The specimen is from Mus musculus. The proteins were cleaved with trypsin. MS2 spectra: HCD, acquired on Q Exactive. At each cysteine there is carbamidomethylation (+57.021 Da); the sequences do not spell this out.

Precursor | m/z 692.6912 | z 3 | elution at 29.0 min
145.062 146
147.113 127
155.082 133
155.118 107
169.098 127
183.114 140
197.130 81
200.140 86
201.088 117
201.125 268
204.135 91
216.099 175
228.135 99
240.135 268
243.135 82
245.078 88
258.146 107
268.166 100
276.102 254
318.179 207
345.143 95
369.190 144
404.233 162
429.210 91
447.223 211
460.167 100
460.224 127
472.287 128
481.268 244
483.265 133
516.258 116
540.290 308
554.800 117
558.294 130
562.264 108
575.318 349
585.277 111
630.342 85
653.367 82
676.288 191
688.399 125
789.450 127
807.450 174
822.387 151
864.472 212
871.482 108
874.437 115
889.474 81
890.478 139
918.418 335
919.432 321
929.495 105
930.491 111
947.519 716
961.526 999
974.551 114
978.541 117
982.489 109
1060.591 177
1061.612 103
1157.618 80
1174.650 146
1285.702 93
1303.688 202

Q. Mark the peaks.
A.
m/z 147.113: y1 +K
m/z 204.135: y2 +G
m/z 318.179: y3 +N
m/z 447.223: y4 +E
m/z 575.318: y5 +K
m/z 688.399: y6 +I
m/z 789.450: y7 +T
m/z 947.519: y9 +GT
m/z 1060.591: y10 +I
m/z 1174.650: y11 +N
m/z 1303.688: y12 +E
m/z 874.437: y16(2+)
m/z 201.125: b2 +IS
m/z 258.146: b3 +G
m/z 429.210: y4-H2O
m/z 558.294: y5-NH3
m/z 929.495: y9-H2O
m/z 930.491: y9-NH3
m/z 1157.618: y11-NH3
m/z 183.114: b2-H2O
m/z 240.135: b3-H2O
m/z 216.099: int. SGA
m/z 345.143: int. SGAE

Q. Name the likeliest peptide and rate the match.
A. ISGAEDSIENIGTTIKENGK (confidence 98%)
Looks chimeric with: SGMFPGPGLGPNPR [z=2] - b2 145.062, b3 276.102, y5 540.290, y8 807.450, y9 864.472, y10 961.526